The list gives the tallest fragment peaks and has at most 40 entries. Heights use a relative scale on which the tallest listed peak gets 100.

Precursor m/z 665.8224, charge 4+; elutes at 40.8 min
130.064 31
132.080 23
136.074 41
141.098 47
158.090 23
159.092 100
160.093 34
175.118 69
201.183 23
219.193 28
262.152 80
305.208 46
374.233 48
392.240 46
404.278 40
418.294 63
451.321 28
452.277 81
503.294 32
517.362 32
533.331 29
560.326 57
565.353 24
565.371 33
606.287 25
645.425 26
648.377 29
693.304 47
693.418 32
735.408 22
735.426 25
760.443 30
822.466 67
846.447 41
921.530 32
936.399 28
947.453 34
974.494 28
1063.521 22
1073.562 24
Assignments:
- 136.07: immonium Y
- 158.09: y1-NH3
- 159.09: immonium W
- 175.12: y1
- 418.29: b1
- 648.38: b3
- 693.30: y6
- 735.43: b4
- 936.40: y8
- 974.49: b6-H2O
- 1063.52: b7
Best match: [+304.2054]-LTESPC[+57.0215]ALVASQYGWSGNMER [fairly confident, 90%]
Mods: an iTRAQ 8-plex tag on the N-terminus and carbamidomethylation on C6 | Molecular formula: C107[13C]7H178N31[15N]O37S2 | Monoisotopic mass: 2659.2677 Da | Backbone bonds with an ion: 7 of 20 | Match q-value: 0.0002 | From protein: Endoplasmin (Hsp90b1, P08113) | Protein positions: 640-660 | Species: Mus musculus | Precursor neutral mass: 2659.260 Da | Order not fixed by the main ion series: T2-E3, P5-A7, L8-Y13, G14-W15, S16-E20

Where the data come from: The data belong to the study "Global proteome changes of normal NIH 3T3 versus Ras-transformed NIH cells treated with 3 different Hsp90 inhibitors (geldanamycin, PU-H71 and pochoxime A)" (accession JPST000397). The sample was obtained from Mus musculus. Sample conditions: material: cultured fibroblast cells; time: 24 h treatment; medium: DMEM with 10% fetal bovine serum; mixed in run: normal NIH-3T3 and Ras-transformed NIH-3T3 cells treated with vehicle (DMSO), geldanamycin, PU-H71 or pochoxime A. Protein digestion was performed with trypsin. The data come from TripleTOF 5600.